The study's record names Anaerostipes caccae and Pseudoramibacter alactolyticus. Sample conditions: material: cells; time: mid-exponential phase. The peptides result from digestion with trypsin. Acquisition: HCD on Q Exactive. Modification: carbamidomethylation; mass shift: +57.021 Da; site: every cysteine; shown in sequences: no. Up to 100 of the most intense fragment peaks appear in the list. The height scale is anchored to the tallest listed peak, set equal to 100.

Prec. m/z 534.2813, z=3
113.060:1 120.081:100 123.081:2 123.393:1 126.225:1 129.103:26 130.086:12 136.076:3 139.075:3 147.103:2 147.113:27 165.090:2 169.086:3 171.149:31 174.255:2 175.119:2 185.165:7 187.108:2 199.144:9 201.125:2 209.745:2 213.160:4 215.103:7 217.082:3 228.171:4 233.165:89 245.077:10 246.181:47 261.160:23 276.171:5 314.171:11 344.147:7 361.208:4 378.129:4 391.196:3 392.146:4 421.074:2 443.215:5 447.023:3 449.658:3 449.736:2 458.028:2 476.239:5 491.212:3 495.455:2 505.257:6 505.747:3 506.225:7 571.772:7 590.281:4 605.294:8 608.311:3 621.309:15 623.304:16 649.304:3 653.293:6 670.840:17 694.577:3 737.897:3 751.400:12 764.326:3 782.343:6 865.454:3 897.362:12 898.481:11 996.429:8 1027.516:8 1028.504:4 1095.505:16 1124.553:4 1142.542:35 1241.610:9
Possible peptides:
- FIVVDEFKFDDVK (99%)
Mods: none | Formula: C77H113N15O22 | Error: +2.3 ppm | Explained intensity: 84% | Bond coverage: 11 of 12 | Protein match: Large ribosomal subunit protein uL4 (rplD, B0MGT8) | Position in protein: 123-135 | Taxon: Anaerostipes caccae | Stretches of unproven order: F1-I2
Fragment ions:
- 120.081: imm. F
- 129.103: y1-18
- 130.086: y1-17
- 147.113: y1
- 171.149: internal VV-28
- 185.165: internal IV-28
- 187.108: internal VD-28
- 199.144: internal VV
- 213.160: internal IV
- 215.103: internal VD
- 217.082: internal DE-28
- 228.171: y2-18
- 233.165: a2
- 245.077: internal DE
- 246.181: y2
- 261.160: b2
- 276.171: internal FK
- 314.171: internal VVD
- 344.147: internal VDE
- 361.208: y3
- 378.129: internal FDD
- 391.196: internal KFD
- 392.146: internal DEF
- 443.215: internal VVDE
- 449.736: y7^2
- 476.239: y4
- 491.212: internal VDEF
- 505.257: y8-18^2
- 505.747: y8-17^2
- 506.225: internal KFDD
- 571.772: y9^2
- 605.294: y5-18
- 621.309: y10^2
- 623.304: y5
- 670.840: y11^2
- 751.400: y6
- 898.481: y7
- 1027.516: y8
- 1142.542: y9
- 1241.610: y10